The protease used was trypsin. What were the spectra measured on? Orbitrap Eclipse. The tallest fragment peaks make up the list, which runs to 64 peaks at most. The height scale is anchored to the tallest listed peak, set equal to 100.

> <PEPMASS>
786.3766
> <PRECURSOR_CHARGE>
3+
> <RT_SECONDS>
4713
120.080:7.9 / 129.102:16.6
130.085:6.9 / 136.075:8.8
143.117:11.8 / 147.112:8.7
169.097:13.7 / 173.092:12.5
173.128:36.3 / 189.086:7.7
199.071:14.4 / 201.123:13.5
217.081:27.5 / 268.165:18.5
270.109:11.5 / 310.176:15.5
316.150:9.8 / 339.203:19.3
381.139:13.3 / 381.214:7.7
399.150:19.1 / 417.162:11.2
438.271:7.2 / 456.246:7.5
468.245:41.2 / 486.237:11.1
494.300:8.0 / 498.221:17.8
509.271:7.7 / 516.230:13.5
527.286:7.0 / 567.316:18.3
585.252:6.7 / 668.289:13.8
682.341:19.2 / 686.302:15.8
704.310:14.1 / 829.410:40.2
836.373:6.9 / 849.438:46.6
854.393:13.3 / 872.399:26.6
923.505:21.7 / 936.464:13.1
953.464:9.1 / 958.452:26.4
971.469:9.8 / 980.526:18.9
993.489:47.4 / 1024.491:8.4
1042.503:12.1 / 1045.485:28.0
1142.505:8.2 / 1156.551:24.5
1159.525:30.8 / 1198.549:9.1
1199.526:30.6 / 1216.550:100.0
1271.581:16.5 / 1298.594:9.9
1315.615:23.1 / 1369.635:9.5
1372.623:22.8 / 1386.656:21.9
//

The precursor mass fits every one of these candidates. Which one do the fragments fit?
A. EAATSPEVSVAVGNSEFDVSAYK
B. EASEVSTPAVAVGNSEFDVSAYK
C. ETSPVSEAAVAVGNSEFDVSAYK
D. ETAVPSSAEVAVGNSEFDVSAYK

Chosen: B (EASEVSTPAVAVGNSEFDVSAYK).

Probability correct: 0.98
Explained peaks:
- 120.080: immonium F
- 129.102: y1-H2O
- 130.085: y1-NH3
- 136.075: immonium Y
- 147.112: y1
- 169.097: PA internal
- 173.092: a2
- 189.086: ST internal
- 199.071: SE-H2O internal
- 217.081: SE internal
- 268.165: PAV internal
- 270.109: b3-H2O
- 310.176: y2
- 316.150: SEV internal
- 339.203: PAVA internal
- 381.214: y3
- 399.150: b4-H2O
- 417.162: b4
- 438.271: PAVAV internal
- 468.245: y4
- 498.221: b5-H2O
- 516.230: b5
- 567.316: y5
- 585.252: b6-H2O
- 682.341: y6
- 686.302: b7-H2O
- 704.310: b7
- 829.410: y7
- 854.393: b9-H2O
- 872.399: b9
- 953.464: b10-H2O
- 958.452: y8
- 971.469: b10
- 1024.491: b11-H2O
- 1042.503: b11
- 1045.485: y9
- 1142.505: y10-NH3
- 1159.525: y10
- 1198.549: y11-H2O
- 1199.526: y11-NH3
- 1216.550: y11
- 1298.594: y12-NH3
- 1315.615: y12
- 1369.635: y13-NH3
- 1386.656: y13